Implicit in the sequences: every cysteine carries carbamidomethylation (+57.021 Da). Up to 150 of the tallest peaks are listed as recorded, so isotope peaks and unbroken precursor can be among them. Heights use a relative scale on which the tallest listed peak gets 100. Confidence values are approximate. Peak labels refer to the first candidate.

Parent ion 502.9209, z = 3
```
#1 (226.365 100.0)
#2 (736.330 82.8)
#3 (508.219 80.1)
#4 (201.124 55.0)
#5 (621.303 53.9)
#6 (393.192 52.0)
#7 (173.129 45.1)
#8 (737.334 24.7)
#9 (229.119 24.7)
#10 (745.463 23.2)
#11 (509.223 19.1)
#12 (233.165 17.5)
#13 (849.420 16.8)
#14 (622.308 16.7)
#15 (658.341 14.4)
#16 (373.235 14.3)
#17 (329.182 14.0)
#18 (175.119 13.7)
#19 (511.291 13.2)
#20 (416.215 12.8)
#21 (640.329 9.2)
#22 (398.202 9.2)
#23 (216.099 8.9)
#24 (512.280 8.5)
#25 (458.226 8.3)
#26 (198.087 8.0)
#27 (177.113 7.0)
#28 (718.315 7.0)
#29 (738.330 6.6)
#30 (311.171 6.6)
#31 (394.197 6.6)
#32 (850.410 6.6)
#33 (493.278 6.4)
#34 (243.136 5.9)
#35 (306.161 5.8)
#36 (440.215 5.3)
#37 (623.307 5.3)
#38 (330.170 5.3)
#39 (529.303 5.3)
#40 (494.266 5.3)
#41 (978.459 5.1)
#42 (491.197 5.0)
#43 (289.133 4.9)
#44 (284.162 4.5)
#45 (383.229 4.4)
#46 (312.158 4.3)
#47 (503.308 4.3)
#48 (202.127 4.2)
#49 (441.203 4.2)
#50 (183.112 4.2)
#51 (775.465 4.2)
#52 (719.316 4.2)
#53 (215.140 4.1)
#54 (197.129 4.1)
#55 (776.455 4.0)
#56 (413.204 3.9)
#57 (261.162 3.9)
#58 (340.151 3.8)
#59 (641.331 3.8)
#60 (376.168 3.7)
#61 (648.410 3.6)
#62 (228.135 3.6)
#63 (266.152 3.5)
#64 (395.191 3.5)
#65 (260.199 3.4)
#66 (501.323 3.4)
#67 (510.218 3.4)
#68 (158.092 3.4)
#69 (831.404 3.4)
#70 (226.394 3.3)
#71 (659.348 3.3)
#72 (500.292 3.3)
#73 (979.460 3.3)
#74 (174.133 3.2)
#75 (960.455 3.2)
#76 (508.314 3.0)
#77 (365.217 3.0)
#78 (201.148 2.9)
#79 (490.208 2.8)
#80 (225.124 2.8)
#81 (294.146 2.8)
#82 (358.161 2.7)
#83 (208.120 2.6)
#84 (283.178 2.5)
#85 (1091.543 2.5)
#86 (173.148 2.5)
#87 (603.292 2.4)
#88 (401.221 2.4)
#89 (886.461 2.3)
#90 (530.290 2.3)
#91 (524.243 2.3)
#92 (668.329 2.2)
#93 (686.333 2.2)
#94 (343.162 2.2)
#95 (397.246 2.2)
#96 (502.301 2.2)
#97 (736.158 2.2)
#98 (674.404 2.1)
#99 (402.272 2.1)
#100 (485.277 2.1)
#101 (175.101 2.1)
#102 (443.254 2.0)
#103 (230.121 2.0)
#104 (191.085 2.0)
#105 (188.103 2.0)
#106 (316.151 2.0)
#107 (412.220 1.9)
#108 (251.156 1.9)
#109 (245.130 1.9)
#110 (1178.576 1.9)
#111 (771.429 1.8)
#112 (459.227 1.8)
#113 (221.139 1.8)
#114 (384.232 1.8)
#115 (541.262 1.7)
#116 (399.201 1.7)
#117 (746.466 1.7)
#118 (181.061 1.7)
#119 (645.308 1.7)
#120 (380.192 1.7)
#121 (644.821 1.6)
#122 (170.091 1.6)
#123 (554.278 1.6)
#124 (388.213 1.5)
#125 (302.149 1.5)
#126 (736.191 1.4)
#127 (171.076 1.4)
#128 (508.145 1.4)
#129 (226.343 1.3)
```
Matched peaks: {"175.119": "y(1) +R", "306.161": "y(2) +M", "393.192": "y(3) +S", "508.219": "y(4) +D", "621.303": "y(5) +L", "736.330": "y(6) +D", "849.420": "y(7) +I", "978.459": "y(8) +E", "1091.543": "y(9) +L", "1178.576": "y(10) +S", "201.124": "b(2) +TV", "329.182": "b(3) +Q", "416.215": "b(4) +S", "529.303": "b(5) +L", "658.341": "b(6) +E", "771.429": "b(7) +I", "886.461": "b(8) +D", "158.092": "y(1)-NH3", "289.133": "y(2)-NH3", "376.168": "y(3)-NH3", "490.208": "y(4)-H2O", "491.197": "y(4)-NH3", "603.292": "y(5)-H2O", "302.149": "y(5)-H2O^2", "718.315": "y(6)-H2O", "831.404": "y(7)-H2O", "960.455": "y(8)-H2O", "644.821": "y(11)-H2O^2", "645.308": "y(11)-NH3^2", "183.112": "b(2)-H2O", "311.171": "b(3)-H2O", "312.158": "b(3)-NH3", "398.202": "b(4)-H2O", "511.291": "b(5)-H2O", "640.329": "b(6)-H2O", "173.129": "a(2)", "188.103": "internal-QS-CO", "198.087": "internal-QS-H2O", "215.140": "internal-LE-CO", "216.099": "internal-QS", "225.124": "internal-LE-H2O", "228.135": "internal-VQ", "229.119": "internal-ID", "243.136": "internal-LE", "316.151": "internal-LDS", "330.170": "internal-SLE", "340.151": "internal-EID-H2O", "358.161": "internal-EID", "443.254": "internal-SLEI", "458.226": "internal-QSLE", "174.133": "a(2)+i", "202.127": "b(2)+i", "230.121": "internal-ID+i", "394.197": "y(3)+i", "399.201": "b(4)-H2O+i", "459.227": "internal-QSLE+i", "509.223": "y(4)+i", "622.308": "y(5)+i", "623.307": "y(5)+2i", "641.331": "b(6)-H2O+i", "659.348": "b(6)+i", "719.316": "y(6)-H2O+i", "737.334": "y(6)+i", "979.460": "y(8)+i"}
Best candidate: TVQSLEIDLDSMR, probability 0.99
Formula: C62H107N17O24S
Precursor mass error: +0.9 ppm
Share of listed intensity explained: 68%
Protein's organism: Homo sapiens
Observed mass: 1505.741 Da
Order not fixed by the main ion series: T1-V2

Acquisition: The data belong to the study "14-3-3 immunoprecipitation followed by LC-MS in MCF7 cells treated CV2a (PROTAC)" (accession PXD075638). The sample was taken from Homo sapiens. The proteins were cleaved with trypsin. Acquisition details: instrument Orbitrap Exploris 480, fragmentation HCD.